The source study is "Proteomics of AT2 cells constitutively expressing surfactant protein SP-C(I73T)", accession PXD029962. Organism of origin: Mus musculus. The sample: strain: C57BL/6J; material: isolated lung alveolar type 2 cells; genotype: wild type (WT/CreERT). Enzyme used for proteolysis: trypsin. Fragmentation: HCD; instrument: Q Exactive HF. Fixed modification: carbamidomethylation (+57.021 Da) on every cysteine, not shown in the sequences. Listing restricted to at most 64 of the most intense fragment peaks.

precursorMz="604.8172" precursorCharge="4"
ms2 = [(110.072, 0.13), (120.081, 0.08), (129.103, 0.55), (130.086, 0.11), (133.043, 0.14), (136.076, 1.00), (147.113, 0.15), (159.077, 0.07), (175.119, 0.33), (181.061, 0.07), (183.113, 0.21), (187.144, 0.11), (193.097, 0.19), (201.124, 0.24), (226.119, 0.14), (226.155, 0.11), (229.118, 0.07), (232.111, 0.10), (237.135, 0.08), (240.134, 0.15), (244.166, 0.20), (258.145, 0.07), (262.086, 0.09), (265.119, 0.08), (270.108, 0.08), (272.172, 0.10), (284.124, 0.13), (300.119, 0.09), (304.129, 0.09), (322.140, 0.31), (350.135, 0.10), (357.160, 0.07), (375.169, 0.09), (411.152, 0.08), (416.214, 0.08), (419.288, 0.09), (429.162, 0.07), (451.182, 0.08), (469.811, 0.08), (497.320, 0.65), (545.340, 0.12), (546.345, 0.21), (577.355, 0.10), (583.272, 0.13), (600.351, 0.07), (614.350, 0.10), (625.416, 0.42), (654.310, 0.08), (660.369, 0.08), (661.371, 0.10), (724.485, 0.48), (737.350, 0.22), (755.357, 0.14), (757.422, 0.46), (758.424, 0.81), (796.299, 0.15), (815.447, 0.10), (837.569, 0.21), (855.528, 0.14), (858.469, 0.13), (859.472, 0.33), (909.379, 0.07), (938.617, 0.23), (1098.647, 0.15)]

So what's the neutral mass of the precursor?
(m/z − 1.00728) × 4 = 2415.240 Da.

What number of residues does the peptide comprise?
21 residues in total.

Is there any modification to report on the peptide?
No modifications to list.

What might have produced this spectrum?
EVEKDATVEDTTCTIVKPKPR (almost certain, 99%)

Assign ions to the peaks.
{"y1": 175.12, "y2": 272.17, "y4": 497.32, "y5": 625.42, "y6": 724.49, "y7": 837.57, "y7++": 419.29, "y8": 938.62, "y8++": 469.81, "y9": 1098.65, "y10++": 600.35, "b2": 229.12, "b5-H2O": 583.27, "b6-H2O": 654.31, "b7-H2O": 755.36, "a2": 201.12, "int. CTI-H2O": 357.16, "int. CTI": 375.17, "int. KDAT": 416.21, "imm. C(cam)": 133.04}

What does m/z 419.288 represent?
m/z 419.288 is y7++: the last 7 residues (IVKPKPR), charge 2+.

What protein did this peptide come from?
Phosphatidate phosphatase LPIN2 (Lpin2, Q99PI5), residues 310 to 330.

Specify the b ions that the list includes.
b2.